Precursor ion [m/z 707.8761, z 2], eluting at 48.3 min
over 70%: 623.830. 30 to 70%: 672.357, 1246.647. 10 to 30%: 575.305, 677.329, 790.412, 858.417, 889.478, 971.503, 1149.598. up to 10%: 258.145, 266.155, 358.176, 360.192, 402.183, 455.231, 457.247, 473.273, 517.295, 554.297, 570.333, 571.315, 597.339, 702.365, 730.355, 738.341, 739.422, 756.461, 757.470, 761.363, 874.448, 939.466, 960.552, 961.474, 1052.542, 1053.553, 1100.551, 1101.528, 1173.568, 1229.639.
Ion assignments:
517.295,y4
677.329,y5
790.412,y6
889.478,y7
1052.542,y8
1149.598,y9
575.305,y9++
1246.647,y10
623.830,y10++
672.357,y11++
266.155,b3
258.145,y2-H2O
1229.639,y10-NH3
358.176,internal-PPY
360.192,internal-PYV
402.183,internal-IC(+57.02)Q
455.231,internal-PPPY
457.247,internal-PPYV
473.273,internal-PYVI
554.297,internal-PPPYV
730.355,internal-PPYVIC(+57.02)
761.363,internal-PYVIC(+57.02)Q
1053.553,y8 isotope
Call: APPPYVIC(+57.02)QIEK
Reliability: almost certain, 99%
PTMs: carbamidomethylation on C8
Calculated monoisotopic mass: 1413.7326 Da
Precursor error: +3.5 ppm
Explained intensity: 81%
Residues whose order the peaks leave open: Q9-K12

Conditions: Material from Adineta vaga was analysed. The digesting enzyme was trypsin. The mass spectrometer used for acquisition was timsTOF Pro.